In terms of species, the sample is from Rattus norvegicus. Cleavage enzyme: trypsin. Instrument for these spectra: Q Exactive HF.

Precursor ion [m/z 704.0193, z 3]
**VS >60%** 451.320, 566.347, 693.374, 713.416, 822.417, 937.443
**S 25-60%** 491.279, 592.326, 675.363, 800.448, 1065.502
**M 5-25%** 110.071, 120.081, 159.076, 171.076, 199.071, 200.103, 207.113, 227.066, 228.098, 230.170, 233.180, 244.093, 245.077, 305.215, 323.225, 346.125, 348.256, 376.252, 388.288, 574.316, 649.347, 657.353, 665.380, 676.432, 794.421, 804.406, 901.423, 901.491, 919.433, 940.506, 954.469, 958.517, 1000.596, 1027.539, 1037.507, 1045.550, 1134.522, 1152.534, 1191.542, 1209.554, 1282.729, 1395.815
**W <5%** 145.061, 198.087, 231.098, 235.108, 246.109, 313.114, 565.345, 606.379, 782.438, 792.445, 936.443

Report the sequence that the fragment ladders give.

Taking the precursor at m/z 704.0193 with its charge of 3+, we get a neutral mass of 2109.036 Da.

y ladder as read from the C-terminus, with water plus a proton (19.018) as the base:
y1 451.320: +432.302 = K(+304.21)
y2 566.347: +115.027 = D
y3 713.416: +147.069 = F
y4 800.448: +87.032 = S
y5 901.491: +101.043 = T
y6 958.517: +57.026 = G
y7 1045.550: +87.033 = S
Going from the last y ion to the whole peptide (MH+): 1064.49 = a stretch of undetermined residues

b series, read from the N-terminus, beginning at a proton (1.007):
b1 376.252: +375.245 = A with the terminal +304.21
b2 491.279: +115.027 = D
b3 592.326: +101.047 = T
b4 693.374: +101.048 = T
b5 822.417: +129.043 = E
b6 937.443: +115.026 = D
b7 1065.502: +128.059 = Q
b8 1152.534: +87.032 = S
b9 1209.554: +57.020 = G

This spectrum was matched to (+304.21)-ADTTEDQSGTSFDK(+304.21), which has a computed mass of 2109.036 Da.

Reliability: 0.99
Matched peaks: 120.08 is imm(F); 145.06 is internal SG; 159.08 is internal GT; 207.11 is internal SF-CO; 227.07 is internal ED-H2O; 228.10 is internal SGT-H2O; 231.10 is internal TE; 235.11 is internal SF; 244.09 is internal DQ; 245.08 is internal ED; 246.11 is internal SGT; 305.22 is tag ion; 346.13 is internal TED; 348.26 is a1+; 376.25 is b1+; 451.32 is y1+; 491.28 is b2+; 566.35 is y2+; 574.32 is b3-H2O+; 592.33 is b3+; 665.38 is a4+; 675.36 is b4-H2O+; 693.37 is b4+; 713.42 is y3+; 782.44 is y4-H2O+; 794.42 is a5+; 800.45 is y4+; 804.41 is b5-H2O+; 822.42 is b5+; 901.49 is y5+; 919.43 is b6-H2O+; 937.44 is b6+; 940.51 is y6-H2O+; 958.52 is y6+; 1027.54 is y7-H2O+; 1037.51 is a7+; 1045.55 is y7+; 1065.50 is b7+; 1134.52 is b8-H2O+; 1152.53 is b8+; 1191.54 is b9-H2O+; 1209.55 is b9+